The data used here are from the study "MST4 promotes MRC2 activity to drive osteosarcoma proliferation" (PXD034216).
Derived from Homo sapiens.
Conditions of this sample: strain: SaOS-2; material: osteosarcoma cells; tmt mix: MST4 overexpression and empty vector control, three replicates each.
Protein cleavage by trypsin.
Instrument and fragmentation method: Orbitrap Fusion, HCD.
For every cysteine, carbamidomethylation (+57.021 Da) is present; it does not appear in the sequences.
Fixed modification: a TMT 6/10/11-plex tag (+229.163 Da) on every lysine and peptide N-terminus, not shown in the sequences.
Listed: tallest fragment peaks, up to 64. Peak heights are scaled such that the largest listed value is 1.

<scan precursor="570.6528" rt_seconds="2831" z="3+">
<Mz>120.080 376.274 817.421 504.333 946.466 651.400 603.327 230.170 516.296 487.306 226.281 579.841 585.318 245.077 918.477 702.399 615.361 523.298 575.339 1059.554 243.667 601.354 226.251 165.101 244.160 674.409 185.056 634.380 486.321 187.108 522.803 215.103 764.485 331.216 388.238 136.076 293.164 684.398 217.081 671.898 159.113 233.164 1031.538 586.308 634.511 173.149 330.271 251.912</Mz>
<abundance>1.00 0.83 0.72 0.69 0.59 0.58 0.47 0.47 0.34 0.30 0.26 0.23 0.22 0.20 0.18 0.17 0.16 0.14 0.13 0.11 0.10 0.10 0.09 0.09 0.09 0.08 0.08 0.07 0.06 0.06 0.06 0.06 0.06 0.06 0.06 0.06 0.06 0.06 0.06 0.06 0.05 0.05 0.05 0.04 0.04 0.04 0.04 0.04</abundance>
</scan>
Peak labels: y1 +K at 376.274, y2 +Q at 504.333, y3 +F at 651.400, y4 +L at 764.485, b1 +T at 331.216, b2 +G at 388.238, b3 +Q at 516.296, b4 +S at 603.327, b5 +V at 702.399, b6 +D at 817.421, b7 +E at 946.466, b8 +L at 1059.554, y2-H2O at 486.321, y2-NH3 at 487.306, y2-NH3++ at 244.160, y3-NH3 at 634.380, b4-H2O at 585.318, int SV-CO at 159.113, int SV at 187.108, int VD at 215.103, int DE-CO at 217.081, int DE at 245.077, F immonium at 120.080, whole tag at 230.170
Candidate sequences:
#1 TGQSVDELFQK 0.99
Calculated monoisotopic mass: 1708.9401 Da; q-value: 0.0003; Source protein: Ras-related protein Rab-24 (RAB24, Q969Q5); Taxon: Homo sapiens; Residues the ladder does not order: none